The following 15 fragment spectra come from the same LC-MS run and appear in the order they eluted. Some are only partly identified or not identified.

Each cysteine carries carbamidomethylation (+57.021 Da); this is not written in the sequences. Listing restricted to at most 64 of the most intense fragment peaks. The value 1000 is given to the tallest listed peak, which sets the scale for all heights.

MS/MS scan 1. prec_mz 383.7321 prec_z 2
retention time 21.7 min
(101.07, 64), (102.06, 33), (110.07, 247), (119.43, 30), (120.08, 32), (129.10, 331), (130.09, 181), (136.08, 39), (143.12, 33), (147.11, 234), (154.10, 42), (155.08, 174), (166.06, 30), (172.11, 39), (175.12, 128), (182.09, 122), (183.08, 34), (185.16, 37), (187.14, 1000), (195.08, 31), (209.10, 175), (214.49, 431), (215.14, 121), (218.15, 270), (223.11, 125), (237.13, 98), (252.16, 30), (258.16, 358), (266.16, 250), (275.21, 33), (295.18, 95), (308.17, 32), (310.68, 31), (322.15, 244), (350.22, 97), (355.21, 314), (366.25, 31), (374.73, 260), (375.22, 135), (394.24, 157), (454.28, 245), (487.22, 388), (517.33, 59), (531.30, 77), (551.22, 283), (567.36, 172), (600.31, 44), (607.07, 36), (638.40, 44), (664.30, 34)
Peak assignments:
129.10: y1-H2O
355.21: y3
218.15: y2
374.73: prec-H2O++
266.16: b5-H2O++
110.07: H immonium
454.28: y4
147.11: y1
130.09: y1-NH3
567.36: y5
394.24: b4-H2O
375.22: prec-NH3++
182.09: b2-H2O
350.22: internal-IVH
295.18: b3-H2O
531.30: b5-H2O
101.07: a1
638.40: y6
172.11: a2
183.08: b2-NH3
308.17: internal-VHA
310.68: b6++
Peptide: QAIVHAK (99%)

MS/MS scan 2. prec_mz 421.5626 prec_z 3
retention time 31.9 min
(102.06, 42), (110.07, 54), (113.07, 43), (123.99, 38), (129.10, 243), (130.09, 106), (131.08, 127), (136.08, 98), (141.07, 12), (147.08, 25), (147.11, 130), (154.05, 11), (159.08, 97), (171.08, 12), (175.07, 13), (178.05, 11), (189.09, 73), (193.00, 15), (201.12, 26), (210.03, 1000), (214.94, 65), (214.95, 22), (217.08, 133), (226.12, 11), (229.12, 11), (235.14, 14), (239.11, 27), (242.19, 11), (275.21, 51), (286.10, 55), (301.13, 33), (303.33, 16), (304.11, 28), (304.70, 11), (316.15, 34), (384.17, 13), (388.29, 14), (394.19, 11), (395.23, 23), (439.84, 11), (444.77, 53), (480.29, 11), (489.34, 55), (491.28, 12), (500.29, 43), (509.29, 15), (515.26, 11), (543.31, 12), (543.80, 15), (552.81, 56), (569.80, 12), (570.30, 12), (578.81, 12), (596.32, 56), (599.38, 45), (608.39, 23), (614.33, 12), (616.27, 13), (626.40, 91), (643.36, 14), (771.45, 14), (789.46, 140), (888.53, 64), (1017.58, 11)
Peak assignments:
129.10: y1-H2O
789.46: y6
147.11: y1
131.08: a2
130.09: y1-NH3
136.08: Y immonium
159.08: b2
626.40: y5
888.53: y7
596.32: y10++
552.81: y9++
286.10: internal-SSE-H2O
489.34: y4
110.07: H immonium
444.77: y7++
275.21: y2
500.29: y8-H2O++
102.06: E immonium
316.15: internal-SEV
304.11: internal-SSE
608.39: y5-H2O
395.23: y6++
509.29: y8++
543.80: y9-H2O++
388.29: y3
771.45: y6-H2O
141.07: b2-H2O
1017.58: y8
304.70: y5-H2O++
480.29: internal-HTLK
515.26: internal-YHTL
Peptide: ASSEVYHTLKK (99%)

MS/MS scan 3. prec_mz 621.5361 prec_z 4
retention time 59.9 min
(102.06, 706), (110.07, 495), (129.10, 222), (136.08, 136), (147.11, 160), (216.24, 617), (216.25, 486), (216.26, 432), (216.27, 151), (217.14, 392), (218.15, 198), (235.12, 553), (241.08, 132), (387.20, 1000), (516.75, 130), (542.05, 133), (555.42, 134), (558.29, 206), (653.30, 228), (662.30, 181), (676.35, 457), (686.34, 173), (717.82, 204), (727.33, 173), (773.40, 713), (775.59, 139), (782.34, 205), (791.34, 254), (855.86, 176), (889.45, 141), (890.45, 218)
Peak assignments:
387.20: y7++
773.40: y7
102.06: E immonium
235.12: b2
110.07: H immonium
676.35: y6
791.34: b13++
653.30: b11-H2O++
129.10: y1-H2O
782.34: b13-H2O++
717.82: b12-H2O++
218.15: y2
662.30: b11++
855.86: b14++
147.11: y1
Peptide: HPEIAEM(ox)RDLDEEEPTEVEAK (90%)

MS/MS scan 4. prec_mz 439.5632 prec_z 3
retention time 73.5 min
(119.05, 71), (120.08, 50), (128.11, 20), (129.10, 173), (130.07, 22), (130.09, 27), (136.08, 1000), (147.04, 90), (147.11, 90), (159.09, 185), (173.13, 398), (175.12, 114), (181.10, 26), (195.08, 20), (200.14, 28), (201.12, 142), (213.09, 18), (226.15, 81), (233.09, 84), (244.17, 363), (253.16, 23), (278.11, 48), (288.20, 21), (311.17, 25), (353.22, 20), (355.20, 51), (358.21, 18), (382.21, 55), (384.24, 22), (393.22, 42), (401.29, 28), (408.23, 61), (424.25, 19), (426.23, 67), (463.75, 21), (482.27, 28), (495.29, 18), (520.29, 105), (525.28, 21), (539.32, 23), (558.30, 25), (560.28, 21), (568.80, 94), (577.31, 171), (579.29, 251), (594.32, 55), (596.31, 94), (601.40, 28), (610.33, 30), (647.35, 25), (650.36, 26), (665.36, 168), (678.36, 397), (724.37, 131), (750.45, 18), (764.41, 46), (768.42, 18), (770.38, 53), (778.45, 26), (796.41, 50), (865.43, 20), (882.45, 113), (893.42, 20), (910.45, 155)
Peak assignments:
136.08: Y immonium
244.17: y2
159.09: W immonium
129.10: y1-H2O
577.31: y9++
520.29: y8++
568.80: y9-NH3++
147.11: y1
226.15: y2-H2O
770.38: y6
278.11: b2
482.27: internal-IRPD
130.09: y1-NH3
558.30: y4
384.24: internal-NIR
463.75: y7++
Peptide: YNIRPDQWPK (99%)

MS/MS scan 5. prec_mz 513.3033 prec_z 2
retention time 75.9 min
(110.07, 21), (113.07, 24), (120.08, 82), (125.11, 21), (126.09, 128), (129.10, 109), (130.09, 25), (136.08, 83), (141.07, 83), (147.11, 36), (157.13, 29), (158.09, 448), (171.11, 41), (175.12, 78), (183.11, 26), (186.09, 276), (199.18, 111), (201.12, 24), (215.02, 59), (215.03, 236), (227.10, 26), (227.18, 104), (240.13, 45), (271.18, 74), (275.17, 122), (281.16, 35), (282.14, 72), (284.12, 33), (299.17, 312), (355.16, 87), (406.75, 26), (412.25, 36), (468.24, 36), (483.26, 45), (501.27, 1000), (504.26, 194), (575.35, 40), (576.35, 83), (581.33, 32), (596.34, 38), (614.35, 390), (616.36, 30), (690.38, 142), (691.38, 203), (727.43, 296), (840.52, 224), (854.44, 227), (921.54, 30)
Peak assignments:
501.27: y5
158.09: a2
614.35: y6
299.17: b3
727.43: y7
186.09: b2
840.52: y8
275.17: y3
199.18: internal-LI-CO
129.10: y1-H2O
227.18: internal-LI
355.16: internal-PEGA
271.18: a3
282.14: b3-NH3
483.26: y5-H2O
596.34: y6-H2O
412.25: b4
147.11: y1
281.16: b3-H2O
284.12: internal-PEG
227.10: internal-PE
130.09: y1-NH3
201.12: y2-NH3
Peptide: NALIIPEGAK (99%)

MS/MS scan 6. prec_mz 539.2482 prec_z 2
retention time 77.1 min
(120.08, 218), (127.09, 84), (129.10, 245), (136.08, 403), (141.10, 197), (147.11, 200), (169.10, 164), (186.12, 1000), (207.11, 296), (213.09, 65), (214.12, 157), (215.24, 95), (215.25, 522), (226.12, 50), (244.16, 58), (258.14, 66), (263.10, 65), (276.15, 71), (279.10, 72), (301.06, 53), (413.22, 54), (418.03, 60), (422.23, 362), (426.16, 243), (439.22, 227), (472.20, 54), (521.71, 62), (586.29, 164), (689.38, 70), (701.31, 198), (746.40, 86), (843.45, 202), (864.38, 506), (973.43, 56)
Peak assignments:
186.12: a2
864.38: y6
136.08: Y immonium
129.10: y1-H2O
426.16: internal-YDF
439.22: y3
120.08: F immonium
147.11: y1
701.31: y5
586.29: y4
214.12: b2
279.10: internal-YD
276.15: y2
258.14: y2-H2O
263.10: internal-DF
Peptide: NVYDFYEK (99%)

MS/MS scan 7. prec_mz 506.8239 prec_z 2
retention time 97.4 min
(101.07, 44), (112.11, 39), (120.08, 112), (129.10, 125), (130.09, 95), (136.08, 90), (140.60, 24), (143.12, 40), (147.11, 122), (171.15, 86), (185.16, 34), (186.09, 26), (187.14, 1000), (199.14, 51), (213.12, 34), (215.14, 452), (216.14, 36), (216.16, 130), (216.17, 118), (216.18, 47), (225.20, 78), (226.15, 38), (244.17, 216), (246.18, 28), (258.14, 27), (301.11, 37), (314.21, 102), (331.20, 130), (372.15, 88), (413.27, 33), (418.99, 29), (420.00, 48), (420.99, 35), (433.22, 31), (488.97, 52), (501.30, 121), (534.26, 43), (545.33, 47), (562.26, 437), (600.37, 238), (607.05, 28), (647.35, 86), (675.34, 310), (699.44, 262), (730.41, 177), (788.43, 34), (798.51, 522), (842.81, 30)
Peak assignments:
187.14: a2
798.51: y8
215.14: b2
699.44: y7
600.37: y6
244.17: y2
331.20: y3
129.10: y1-H2O
147.11: y1
501.30: y5
314.21: b3
130.09: y1-NH3
171.15: internal-VV-CO
199.14: internal-VV
226.15: y2-H2O
413.27: b4
258.14: internal-GLS
Peptide: TIVVVGLSPK (99%)

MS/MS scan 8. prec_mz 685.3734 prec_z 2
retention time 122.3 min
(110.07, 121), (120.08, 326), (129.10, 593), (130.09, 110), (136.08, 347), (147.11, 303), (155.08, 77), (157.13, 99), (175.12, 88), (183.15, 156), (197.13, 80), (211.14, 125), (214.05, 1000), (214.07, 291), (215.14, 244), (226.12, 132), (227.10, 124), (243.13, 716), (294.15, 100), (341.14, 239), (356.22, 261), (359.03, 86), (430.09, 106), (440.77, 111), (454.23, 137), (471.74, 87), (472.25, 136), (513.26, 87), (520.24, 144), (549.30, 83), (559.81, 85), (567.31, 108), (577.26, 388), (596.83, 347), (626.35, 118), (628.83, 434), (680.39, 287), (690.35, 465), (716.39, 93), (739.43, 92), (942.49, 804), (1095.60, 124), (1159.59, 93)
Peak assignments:
129.10: y1-H2O
690.35: y6
628.83: y12++
577.26: y5
596.83: y12-CH4SO++
147.11: y1
680.39: b7
341.14: internal-PGAD
183.15: a2
520.24: y4
454.23: b5
226.12: internal-PGA
211.14: b2
1095.60: y11-CH4SO
626.35: y6-CH4SO
130.09: y1-NH3
567.31: b6
294.15: y2
1159.59: y11
739.43: y7-CH4SO
513.26: y5-CH4SO
549.30: b6-H2O
Peptide: LPGADLILGPEM(ox)K (99%)

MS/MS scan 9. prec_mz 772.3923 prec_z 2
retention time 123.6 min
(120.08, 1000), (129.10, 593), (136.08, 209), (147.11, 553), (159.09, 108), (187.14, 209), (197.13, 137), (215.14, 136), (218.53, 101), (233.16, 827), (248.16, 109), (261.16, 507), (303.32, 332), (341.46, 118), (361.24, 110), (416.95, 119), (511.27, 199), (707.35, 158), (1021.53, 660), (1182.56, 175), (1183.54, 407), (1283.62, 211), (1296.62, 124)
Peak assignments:
120.08: F immonium
233.16: a2
1021.53: y8
129.10: y1-H2O
147.11: y1
261.16: b2
1183.54: b9
1283.62: y10
187.14: internal-LT-CO
136.08: Y immonium
511.27: y8++
197.13: internal-LT-H2O
215.14: internal-LT
1296.62: b10
361.24: y3
248.16: y2
Peptide: LFFDPERYDLTK (90%)

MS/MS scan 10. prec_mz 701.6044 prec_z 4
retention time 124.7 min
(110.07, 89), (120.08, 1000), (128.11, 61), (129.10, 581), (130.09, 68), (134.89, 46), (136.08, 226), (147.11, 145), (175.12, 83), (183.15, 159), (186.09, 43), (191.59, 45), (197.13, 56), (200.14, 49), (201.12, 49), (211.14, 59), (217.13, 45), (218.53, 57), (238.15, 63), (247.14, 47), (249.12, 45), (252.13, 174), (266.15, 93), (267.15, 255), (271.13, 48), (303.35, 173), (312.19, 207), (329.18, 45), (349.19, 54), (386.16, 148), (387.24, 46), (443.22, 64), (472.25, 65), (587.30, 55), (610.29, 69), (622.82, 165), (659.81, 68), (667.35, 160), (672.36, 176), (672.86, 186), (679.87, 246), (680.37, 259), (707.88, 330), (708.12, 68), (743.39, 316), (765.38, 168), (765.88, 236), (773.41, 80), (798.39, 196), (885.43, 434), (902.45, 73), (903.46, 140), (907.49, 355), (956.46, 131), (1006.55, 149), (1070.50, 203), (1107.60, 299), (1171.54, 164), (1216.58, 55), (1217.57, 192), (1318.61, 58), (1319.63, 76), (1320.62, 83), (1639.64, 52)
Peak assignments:
120.08: F immonium
885.43: y7
707.88: b14++
743.39: b15++
136.08: Y immonium
1070.50: y9
798.39: y6
672.86: b13++ isotope
672.36: b13++
622.82: b12++
1171.54: y10
667.35: y5
956.46: y8
110.07: H immonium
175.12: y1
659.81: y11++
472.25: b14+++
443.22: y7++
1318.61: y11
587.30: b11++
247.14: internal-VF
387.24: b3-H2O
249.12: internal-FT
186.09: internal-NA
Peptide: KYIAGVFAHADAVAAFTNASMNSYKR (90%)

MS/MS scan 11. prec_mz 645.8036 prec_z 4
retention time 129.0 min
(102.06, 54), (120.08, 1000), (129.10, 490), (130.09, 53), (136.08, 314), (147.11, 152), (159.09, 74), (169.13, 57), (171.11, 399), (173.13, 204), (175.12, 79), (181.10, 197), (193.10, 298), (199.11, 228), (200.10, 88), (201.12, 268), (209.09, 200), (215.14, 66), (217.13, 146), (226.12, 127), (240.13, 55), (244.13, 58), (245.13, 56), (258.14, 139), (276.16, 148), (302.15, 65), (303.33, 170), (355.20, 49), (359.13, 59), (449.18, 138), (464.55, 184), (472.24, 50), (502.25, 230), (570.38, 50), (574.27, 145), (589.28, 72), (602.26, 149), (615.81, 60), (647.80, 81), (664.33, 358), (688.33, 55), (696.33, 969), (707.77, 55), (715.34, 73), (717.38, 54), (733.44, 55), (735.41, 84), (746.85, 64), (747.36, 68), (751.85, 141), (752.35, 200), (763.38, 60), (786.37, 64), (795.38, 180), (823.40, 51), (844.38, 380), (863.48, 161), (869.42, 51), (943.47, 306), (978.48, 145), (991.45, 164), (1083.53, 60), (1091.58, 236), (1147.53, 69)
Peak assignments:
120.08: F immonium
696.33: y12++
129.10: y1-H2O
171.11: internal-PT-CO
844.38: b7
664.33: y12-CH4SO++
943.47: y8
502.25: y4
199.11: internal-PT
181.10: internal-PT-H2O
464.55: y12+++
795.38: y14++
991.45: b8
147.11: y1
602.26: b5
276.16: y2
217.13: internal-FP-CO
574.27: y10++
258.14: y2-H2O
449.18: internal-PFGM(ox)
226.12: b2-H2O
647.80: y11++
159.09: W immonium
715.34: b6
589.28: y5
1147.53: y10
747.36: y13++ isotope
302.15: internal-PFG
786.37: y14-H2O++
746.85: y13++
763.38: y14-CH4SO++
1083.53: y10-CH4SO
359.13: internal-WGD
244.13: b2
245.13: internal-FP
717.38: y6
102.06: E immonium
130.09: y1-NH3
472.24: y8++
355.20: internal-PEK
Peptide: DKWGDIEFPTPFGM(ox)PEKSPEEK (99%)

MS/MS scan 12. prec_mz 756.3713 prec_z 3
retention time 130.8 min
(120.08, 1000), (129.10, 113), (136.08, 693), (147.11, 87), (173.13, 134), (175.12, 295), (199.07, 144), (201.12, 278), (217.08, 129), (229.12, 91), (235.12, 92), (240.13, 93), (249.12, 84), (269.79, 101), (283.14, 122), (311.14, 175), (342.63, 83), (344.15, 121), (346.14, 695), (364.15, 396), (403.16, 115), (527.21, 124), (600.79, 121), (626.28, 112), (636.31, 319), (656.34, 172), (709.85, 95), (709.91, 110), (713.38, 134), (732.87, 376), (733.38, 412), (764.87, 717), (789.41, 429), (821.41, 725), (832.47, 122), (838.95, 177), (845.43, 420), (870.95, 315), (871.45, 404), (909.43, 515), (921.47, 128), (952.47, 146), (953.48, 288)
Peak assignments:
120.08: F immonium
821.41: y15++
764.87: y14++
346.14: b3-H2O
136.08: Y immonium
909.43: y7
789.41: y15-CH4SO++
845.43: y7-CH4SO
733.38: y14-CH4SO++ isotope
871.45: y16++ isotope
364.15: b3
732.87: y14-CH4SO++
636.31: y11++
870.95: y16++
175.12: y1
201.12: internal-TV
838.95: y16-CH4SO++
311.14: internal-FY
952.47: y17++
199.07: b2-H2O
173.13: internal-TV-CO
217.08: b2
527.21: b4
283.14: internal-FY-CO
600.79: y10++
626.28: b5
235.12: internal-PH
249.12: internal-TF
Peptide: DTFYVIGTVAGPHPYPM(ox)MVR (50%); alternatively DTFYVIGTVAGPHPYPMM(ox)VR (40%)

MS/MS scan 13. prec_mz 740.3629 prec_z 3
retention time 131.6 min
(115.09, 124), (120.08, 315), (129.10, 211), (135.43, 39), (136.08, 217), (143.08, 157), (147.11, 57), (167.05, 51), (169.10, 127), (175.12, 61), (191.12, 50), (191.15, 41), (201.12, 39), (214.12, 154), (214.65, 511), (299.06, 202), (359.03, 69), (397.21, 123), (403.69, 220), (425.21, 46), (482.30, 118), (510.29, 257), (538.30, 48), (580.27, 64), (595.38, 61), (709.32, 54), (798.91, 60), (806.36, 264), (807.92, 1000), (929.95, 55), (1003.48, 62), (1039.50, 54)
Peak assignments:
807.92: y13++
120.08: F immonium
806.36: y6
403.69: y6++
143.08: b2
214.12: b3
115.09: a2
580.27: y4
1003.48: y16++
175.12: y1
798.91: y13-H2O++
929.95: y15++
709.32: y5
Peptide: AAAFEDPRFPPLTPEEFER (90%)

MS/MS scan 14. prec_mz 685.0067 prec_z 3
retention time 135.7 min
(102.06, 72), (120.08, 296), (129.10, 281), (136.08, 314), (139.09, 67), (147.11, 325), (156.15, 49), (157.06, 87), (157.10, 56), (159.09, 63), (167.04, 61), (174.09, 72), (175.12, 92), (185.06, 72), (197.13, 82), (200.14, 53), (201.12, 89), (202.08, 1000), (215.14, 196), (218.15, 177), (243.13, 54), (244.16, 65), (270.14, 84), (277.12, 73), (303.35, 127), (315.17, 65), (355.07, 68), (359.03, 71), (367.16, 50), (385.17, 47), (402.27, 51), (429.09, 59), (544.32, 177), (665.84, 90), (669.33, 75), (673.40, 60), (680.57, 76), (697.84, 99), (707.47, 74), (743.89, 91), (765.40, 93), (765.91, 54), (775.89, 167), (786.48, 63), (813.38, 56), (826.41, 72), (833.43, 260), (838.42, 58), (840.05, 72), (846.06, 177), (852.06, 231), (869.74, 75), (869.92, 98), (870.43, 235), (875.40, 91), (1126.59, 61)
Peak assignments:
202.08: b2
147.11: y1
120.08: F immonium
129.10: y1-H2O
218.15: y2
775.89: y14++
697.84: y12++
869.92: y16++
743.89: y14-CH4SO++
665.84: y12-CH4SO++
201.12: y2-NH3
669.33: y11++
102.06: E immonium
185.06: b2-NH3
174.09: a2
826.41: y15++
315.17: b3
1126.59: y10-CH4SO
200.14: y2-H2O
402.27: y4
385.17: b4-NH3
Peptide: SNISTGVGFFDHM(ox)LEALAK (99%)

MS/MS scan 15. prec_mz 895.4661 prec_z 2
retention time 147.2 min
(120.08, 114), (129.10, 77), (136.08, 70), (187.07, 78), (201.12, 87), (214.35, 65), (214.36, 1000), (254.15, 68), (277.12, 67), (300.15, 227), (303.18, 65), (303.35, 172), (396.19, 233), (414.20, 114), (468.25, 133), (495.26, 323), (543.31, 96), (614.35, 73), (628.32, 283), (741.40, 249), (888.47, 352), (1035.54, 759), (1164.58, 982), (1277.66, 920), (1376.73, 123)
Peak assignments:
1164.58: y10
1277.66: y11
1035.54: y9
888.47: y8
495.26: b5-H2O
628.32: y6
741.40: y7
396.19: b4-H2O
300.15: b3
1376.73: y12
414.20: b4
120.08: F immonium
201.12: internal-IS
187.07: b2
277.12: internal-EF
303.18: y3
Peptide: EGLNVLEFFISTHGAR (99%)

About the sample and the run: The specimen is from Nautilia sp. PV-1. Cells lysed in Laemmli buffer with sonication and urea, SDS-PAGE gel bands trypsin-digested, peptides desalted on a precolumn and separated on a 75 µm nano column; label-free spectral counting on Q Exactive HF with nanoelectrospray. Sample conditions: strain: PV-1; material: cells; genome: NZ_CP026530. The protease used was trypsin. Acquired on Q Exactive HF.